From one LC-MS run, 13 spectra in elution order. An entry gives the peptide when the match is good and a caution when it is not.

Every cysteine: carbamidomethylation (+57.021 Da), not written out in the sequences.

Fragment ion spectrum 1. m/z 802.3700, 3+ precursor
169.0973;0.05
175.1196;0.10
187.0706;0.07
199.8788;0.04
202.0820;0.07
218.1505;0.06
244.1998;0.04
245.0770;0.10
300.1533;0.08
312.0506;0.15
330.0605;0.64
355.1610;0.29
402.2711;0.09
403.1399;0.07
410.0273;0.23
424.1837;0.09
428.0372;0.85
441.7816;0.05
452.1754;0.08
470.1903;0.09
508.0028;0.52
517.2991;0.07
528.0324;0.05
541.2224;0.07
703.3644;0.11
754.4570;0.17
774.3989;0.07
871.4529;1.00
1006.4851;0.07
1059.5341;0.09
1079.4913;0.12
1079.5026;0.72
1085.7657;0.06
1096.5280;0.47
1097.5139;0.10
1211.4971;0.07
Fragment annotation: y2 +AK (218.1505); y4 +AI (402.2711); y5 +D (517.2991); y7 +AD (703.3644); y8 +A (774.3989); y9 +P (871.4529); y11 +ST (1059.5341); b2 +DA (187.0706); b3 +L (300.1533); b6-NH3 (541.2224); int PAAD (355.1610); int PAADD (470.1903)
Candidate: DALNSGSAGTEDEVSTPAADDAIAK (prob. 90%)
Formula: C97H157N27O44
Precursor error: +0.2 ppm

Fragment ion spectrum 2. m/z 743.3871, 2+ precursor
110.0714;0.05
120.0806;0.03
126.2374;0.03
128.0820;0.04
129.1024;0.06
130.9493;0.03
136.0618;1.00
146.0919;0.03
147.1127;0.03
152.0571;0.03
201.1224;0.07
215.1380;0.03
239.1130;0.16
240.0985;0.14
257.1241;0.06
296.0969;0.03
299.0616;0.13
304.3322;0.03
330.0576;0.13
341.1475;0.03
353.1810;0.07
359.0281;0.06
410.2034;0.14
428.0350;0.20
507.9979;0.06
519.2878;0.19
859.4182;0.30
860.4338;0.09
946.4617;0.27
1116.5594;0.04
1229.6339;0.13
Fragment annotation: y5 (519.2878); y8 +PQD (859.4182); y9 +S (946.4617); y11 +GL (1116.5594); y12 +L (1229.6339); b2 +QQ (257.1241); b2-H2O (239.1130); b2-NH3 (240.0985); b3-NH3 (353.1810); b4-NH3 (410.2034); int LS (201.1224); int PQD (341.1475)
Candidate: QQLGLSPQDSLGSR (prob. 90%)
Formula: C61H104N20O23
Precursor error: +0.9 ppm

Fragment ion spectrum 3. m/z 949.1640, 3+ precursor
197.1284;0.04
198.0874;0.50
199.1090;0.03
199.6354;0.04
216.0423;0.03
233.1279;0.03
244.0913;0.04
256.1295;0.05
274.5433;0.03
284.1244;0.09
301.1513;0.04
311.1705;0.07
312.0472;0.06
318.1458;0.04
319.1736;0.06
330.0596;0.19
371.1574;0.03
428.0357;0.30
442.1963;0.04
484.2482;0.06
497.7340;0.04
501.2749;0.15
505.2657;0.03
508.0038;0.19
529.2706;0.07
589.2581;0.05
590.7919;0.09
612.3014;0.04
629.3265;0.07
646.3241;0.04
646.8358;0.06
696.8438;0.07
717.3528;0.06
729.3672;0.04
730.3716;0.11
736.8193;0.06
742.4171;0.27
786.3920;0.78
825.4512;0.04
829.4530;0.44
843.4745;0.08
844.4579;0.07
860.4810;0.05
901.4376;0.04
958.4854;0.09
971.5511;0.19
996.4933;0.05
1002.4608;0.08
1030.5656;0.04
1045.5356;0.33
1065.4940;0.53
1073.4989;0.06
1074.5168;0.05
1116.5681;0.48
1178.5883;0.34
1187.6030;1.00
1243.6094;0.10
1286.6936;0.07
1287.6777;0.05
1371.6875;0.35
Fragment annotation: y3 +SGR (319.1736); y7 (742.4171); y8 +S (829.4530); y9 +E (958.4854); y10 +S (1045.5356); y11 +A (1116.5681); y12 +A (1187.6030); b3 +KGD (301.1513); b6 +QSL (629.3265); b7 +T (730.3716); b9 +LK (971.5511); y5-NH3 (529.2706); b3-NH3 (284.1244); b6-NH3 (612.3014); b8-H2O (825.4512); int PGES (371.1574); int PGESA (442.1963)
Candidate: KGDQSLTLKPGESAFVAASESPVQVSGR (prob. 90%)
Formula: C122H201N35O43
Precursor error: +3.0 ppm

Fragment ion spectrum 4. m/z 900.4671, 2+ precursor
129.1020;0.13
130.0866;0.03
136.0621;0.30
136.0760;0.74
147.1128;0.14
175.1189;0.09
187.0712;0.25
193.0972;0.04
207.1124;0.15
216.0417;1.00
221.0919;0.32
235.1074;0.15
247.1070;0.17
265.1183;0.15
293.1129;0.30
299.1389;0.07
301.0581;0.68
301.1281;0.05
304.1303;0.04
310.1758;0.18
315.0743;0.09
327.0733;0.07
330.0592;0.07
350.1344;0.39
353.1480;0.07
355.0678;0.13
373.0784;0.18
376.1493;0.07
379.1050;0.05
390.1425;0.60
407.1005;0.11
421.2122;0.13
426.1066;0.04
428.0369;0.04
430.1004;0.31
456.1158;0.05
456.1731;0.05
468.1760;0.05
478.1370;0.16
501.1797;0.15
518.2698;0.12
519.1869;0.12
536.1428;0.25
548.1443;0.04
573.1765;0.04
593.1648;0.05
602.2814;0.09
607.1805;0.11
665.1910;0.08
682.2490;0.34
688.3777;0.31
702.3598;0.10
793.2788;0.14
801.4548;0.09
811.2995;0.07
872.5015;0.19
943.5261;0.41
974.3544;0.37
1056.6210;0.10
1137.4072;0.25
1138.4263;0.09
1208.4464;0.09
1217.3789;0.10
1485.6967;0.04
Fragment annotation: y1 +R (175.1189); y4 +TNQ (518.2698); y6 +GI (688.3777); y7 +I (801.4548); y8 +A (872.5015); y9 +A (943.5261); y10 +I (1056.6210); b2 +AD (187.0712)
Candidate: ADINSDQIAAIGITNQR (prob. 90%)
Formula: C74H126N24O28
Precursor error: +1.3 ppm

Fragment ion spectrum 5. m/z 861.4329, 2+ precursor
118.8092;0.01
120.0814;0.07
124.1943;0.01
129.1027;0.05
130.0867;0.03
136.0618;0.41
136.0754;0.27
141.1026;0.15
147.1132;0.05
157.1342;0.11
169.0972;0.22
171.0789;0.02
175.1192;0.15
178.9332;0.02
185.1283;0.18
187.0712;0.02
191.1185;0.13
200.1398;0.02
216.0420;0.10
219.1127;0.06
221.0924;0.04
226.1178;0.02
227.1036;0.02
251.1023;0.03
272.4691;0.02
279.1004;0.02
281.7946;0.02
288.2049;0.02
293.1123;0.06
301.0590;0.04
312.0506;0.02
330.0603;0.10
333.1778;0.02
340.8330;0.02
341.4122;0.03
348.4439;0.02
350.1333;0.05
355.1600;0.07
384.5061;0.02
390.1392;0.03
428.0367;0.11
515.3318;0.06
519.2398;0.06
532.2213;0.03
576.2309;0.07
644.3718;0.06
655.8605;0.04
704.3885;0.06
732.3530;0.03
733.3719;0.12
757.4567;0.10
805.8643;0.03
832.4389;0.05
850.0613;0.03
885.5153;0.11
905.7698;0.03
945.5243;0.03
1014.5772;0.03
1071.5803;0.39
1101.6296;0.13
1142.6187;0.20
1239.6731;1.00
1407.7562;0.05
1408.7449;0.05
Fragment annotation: y1 +K (147.1132); y3 +GE (333.1778); y5 +GE (519.2398); y7 +LT (733.3719); y8 +V (832.4389); y9 +I (945.5243); y11 +GV (1101.6296); b2 +YD (279.1004); y1-H2O (129.1027); y1-NH3 (130.0867); y13-H2O²⁺ (655.8605); a2 (251.1023); imm. Y (136.0754)
Candidate: YDDNIGVIVLTGEGEK (prob. 99%)
Formula: C75H120N18O28
Precursor error: -0.4 ppm
Likely interfering peptide: LAEPAPAGEQLENILR (2+, m/z 860.97): y1 (175.1192); b2 (185.1283); y2 (288.2049); y4 (515.3318); y5 (644.3718); y6 (757.4567); y7 (885.5153); y9 (1071.5803); y10 (1142.6187); y11 (1239.6731); y13 (1407.7562)

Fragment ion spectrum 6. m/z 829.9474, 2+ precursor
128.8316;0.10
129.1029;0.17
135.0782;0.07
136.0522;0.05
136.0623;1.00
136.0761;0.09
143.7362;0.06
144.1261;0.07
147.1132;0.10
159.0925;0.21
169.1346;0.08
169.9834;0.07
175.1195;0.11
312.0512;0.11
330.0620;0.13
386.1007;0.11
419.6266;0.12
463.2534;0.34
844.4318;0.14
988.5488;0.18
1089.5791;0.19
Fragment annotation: y1 +K (147.1132); y5 (463.2534); y11 (988.5488); y12 +T (1089.5791); y1-H2O (129.1029); imm. W (159.0925)
Candidate: LGVNWTGGNLLAGATSK (prob. 90%)
Formula: C73H119N21O23
Precursor error: +0.9 ppm

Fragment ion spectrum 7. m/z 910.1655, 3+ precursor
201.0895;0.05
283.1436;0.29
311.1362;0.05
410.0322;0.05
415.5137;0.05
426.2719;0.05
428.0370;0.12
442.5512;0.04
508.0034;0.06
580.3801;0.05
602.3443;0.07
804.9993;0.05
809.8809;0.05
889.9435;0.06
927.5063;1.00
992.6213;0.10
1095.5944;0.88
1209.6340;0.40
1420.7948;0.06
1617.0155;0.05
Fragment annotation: y4 (602.3443); y7 +PVE (927.5063); y9 +PA (1095.5944); y10 +N (1209.6340); b6 (580.3801); b10 (992.6213); b15 (1420.7948); int EA (201.0895)
Candidate: KPAAVILEAVQGEGGVNPAPVEWLQR (prob. 90%)
Formula: C123H198N34O36
Precursor error: +1.4 ppm

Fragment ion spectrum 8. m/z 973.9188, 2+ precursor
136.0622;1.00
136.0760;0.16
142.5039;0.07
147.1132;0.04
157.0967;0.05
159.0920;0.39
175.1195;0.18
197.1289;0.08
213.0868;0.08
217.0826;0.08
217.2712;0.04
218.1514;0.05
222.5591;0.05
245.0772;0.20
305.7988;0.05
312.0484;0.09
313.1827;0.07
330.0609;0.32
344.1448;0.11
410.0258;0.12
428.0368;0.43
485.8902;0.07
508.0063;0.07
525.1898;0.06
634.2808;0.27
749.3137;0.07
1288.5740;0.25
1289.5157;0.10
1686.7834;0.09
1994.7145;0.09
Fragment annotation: y1 +K (147.1132); y5 (634.2808); y6 +D (749.3137); y11 (1288.5740); b2 +ED (245.0772); b3 +V (344.1448); a2 (217.0826); imm. W (159.0920)
Candidate: EDVWEPDLDVDWGDEK (prob. 90%)
Formula: C86H119N19O33
Precursor error: +0.7 ppm

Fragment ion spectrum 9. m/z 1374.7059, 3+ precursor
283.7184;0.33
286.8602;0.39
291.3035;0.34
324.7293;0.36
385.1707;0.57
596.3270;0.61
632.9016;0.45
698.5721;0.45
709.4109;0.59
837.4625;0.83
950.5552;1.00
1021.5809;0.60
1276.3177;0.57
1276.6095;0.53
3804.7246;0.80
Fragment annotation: y5 (596.3270); y6 +L (709.4109); y7 +Q (837.4625); y8 +L (950.5552); y9 +A (1021.5809); int ADTP (385.1707)
Candidate: QAADTPQIQQLQQQVEQNPEDAQLASQLALQLHQVGR (prob. 60%)

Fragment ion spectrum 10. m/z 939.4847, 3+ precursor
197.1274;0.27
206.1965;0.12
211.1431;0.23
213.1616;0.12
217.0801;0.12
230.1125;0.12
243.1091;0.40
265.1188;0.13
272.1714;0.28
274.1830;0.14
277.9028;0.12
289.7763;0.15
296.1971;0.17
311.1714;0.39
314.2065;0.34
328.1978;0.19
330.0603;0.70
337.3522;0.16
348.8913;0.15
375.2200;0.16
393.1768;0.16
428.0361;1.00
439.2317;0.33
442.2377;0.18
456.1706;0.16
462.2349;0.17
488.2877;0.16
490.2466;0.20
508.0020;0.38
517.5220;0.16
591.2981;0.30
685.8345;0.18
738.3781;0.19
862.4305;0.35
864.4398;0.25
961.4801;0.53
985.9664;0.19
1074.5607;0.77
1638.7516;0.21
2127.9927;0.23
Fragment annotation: y3 +IDK (375.2200); y4 +D (490.2466); y5 +T (591.2981); y8 +EAA (862.4305); y9 +V (961.4801); y10 +L (1074.5607); b2 +LV (213.1616); b3 +T (314.2065); b3-H2O (296.1971); int ANG (243.1091); int PVN (311.1714); int TYQ (393.1768); int QPVN (439.2317)
Candidate: LVTYQTDANGQPVNQILVEAATDIDK (prob. 90%)
Formula: C122H198N32O44
Precursor error: +2.9 ppm

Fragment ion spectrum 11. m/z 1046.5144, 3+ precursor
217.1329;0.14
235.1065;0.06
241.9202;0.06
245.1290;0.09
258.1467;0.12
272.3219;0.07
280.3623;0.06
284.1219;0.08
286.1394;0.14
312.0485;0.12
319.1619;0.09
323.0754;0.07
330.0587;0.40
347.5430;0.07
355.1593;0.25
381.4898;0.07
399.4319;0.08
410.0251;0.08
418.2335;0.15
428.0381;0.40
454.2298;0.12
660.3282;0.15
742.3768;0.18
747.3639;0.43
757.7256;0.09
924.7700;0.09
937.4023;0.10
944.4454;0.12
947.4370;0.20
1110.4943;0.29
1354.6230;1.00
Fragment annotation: y3 +GDK (319.1619); y4 +V (418.2335); y7 +GGQ (660.3282); y8 +S (747.3639); y10 +AE (947.4370); y11 +Y (1110.4943); y13 +PF (1354.6230); b3 +AVD (286.1394); b10 (944.4454); b4-H2O (355.1593); b5-H2O (454.2298); a3 (258.1467); int PF-CO (217.1329); int YA (235.1065); int PF (245.1290)
Candidate: AVDSVSAGQEAVVILDQTPFYAESGGQVGDK (prob. 90%)
Formula: C136H213N35O50
Precursor error: +0.4 ppm

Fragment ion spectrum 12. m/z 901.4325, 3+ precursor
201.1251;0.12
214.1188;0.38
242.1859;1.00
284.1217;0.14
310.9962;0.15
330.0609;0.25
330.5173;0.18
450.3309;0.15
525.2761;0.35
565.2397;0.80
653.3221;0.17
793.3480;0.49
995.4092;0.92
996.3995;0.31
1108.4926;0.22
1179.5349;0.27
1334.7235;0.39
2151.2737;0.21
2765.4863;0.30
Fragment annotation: y4 (565.2397); y6 +LD (793.3480); y8 +SD (995.4092); y9 +L (1108.4926); y10 +A (1179.5349); b2 +VN (214.1188); int LS (201.1251)
Candidate: VNPAEDIDVINTELALSDLDTCER (prob. 90%)
Formula: C112H184N30O45S
Precursor error: +0.2 ppm

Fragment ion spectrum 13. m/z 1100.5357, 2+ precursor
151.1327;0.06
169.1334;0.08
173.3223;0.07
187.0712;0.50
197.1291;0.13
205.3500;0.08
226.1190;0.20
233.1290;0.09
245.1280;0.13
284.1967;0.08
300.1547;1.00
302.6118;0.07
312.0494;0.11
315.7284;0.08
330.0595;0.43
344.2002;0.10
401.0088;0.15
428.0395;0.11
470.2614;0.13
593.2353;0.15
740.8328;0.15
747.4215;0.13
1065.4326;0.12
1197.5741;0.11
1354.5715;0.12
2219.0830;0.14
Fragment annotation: y5 (593.2353); y10 (1197.5741); b2 +DA (187.0712); b3 +L (300.1547); b5 +VA (470.2614); int ALV (284.1967)
Candidate: DALVAYLEQFTDKLDEDSK (prob. 90%)
Formula: C97H150N22O36
Precursor error: -0.7 ppm

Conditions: enzyme=trypsin.